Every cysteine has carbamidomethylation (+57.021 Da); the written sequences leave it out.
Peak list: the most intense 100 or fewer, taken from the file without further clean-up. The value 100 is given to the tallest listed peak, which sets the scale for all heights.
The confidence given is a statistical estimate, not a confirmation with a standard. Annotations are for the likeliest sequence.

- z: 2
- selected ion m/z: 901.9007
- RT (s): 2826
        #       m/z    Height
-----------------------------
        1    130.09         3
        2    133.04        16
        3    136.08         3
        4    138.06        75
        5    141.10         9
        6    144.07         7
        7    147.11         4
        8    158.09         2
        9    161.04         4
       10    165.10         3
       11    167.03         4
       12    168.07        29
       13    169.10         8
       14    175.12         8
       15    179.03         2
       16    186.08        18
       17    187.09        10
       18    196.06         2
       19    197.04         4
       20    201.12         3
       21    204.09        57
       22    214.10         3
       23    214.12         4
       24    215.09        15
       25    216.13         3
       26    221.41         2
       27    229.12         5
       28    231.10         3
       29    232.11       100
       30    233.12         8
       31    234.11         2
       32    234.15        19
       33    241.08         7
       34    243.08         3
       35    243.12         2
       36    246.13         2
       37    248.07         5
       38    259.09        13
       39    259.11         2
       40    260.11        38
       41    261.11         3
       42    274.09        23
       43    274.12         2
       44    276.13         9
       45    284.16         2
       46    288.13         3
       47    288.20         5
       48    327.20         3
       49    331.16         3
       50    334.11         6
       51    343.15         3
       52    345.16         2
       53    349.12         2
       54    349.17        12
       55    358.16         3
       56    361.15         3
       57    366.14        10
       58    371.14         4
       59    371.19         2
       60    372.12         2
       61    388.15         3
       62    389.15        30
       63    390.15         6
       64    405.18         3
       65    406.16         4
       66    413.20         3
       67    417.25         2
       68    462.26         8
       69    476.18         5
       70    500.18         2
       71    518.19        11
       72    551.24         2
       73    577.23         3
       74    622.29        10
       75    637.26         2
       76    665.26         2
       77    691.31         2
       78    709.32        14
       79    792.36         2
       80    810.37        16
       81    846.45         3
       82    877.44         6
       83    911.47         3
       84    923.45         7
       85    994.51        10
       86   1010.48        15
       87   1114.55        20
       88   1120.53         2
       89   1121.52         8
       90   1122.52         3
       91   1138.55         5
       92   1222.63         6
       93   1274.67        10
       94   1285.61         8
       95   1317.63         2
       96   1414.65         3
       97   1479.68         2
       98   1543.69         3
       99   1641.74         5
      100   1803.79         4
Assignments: 232.11 = a(2), 260.11 = b(2), 389.15 = b(3), 234.15 = y(2), 810.37 = y(7), 133.04 = a(1), 1010.48 = y(9), 709.32 = y(6), 259.09 = internal EE, 349.17 = y(3), 518.19 = b(4), 622.29 = y(5), 276.13 = internal FQ, 233.12 = a(2) isotope, 1285.61 = y(11), 462.26 = y(4), 1121.52 = y(10)-NH3, 923.45 = y(8), 241.08 = internal EE-H2O, 390.15 = b(3) isotope, 229.12 = internal VE, 248.07 = internal SC, 1138.55 = y(10), 476.18 = internal SCLD, 406.16 = internal EEF, 147.11 = y(1), 371.14 = b(3)-H2O, 358.16 = internal VEE, 361.15 = a(3), 1543.69 = y(13), 216.13 = y(2)-H2O, 1122.52 = y(10)-NH3 isotope, 388.15 = internal EEF-H2O, 130.09 = y(1)-NH3, 201.12 = internal SL, 261.11 = b(2) isotope, 1414.65 = y(12), 331.16 = y(3)-H2O, 405.18 = internal EFQ, 231.10 = internal EE-CO, 637.26 = a(5), 1120.53 = y(10)-H2O, 500.18 = b(4)-H2O, 691.31 = y(6)-H2O, 274.12 = internal CL, 349.12 = internal TSC, 246.13 = internal CL-CO, 792.36 = y(7)-H2O, 665.26 = b(5)
Plausible peptides:
1) CVEEFQSLTSCLDSK | 99%
Modified residues: only the fixed ones | Calculated monoisotopic mass: 1801.7863 Da | Share of listed intensity explained: 51% | Cleavages seen: 13 of 14 | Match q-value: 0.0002 | Protein: Apolipoprotein M (APOM, F6UEG9) | Precursor neutral mass: 1801.787 Da | Order taken from the database: C1-V2

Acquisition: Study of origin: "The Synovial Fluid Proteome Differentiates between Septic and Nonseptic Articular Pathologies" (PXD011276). Sample: Equus caballus. The sample: material: synovial fluid; health: osteochondrosis; extract: ProteoMiner low-abundance protein enrichment, on-bead tryptic digest. The peptides come from proteins digested with trypsin. Spectrometer: Q Exactive.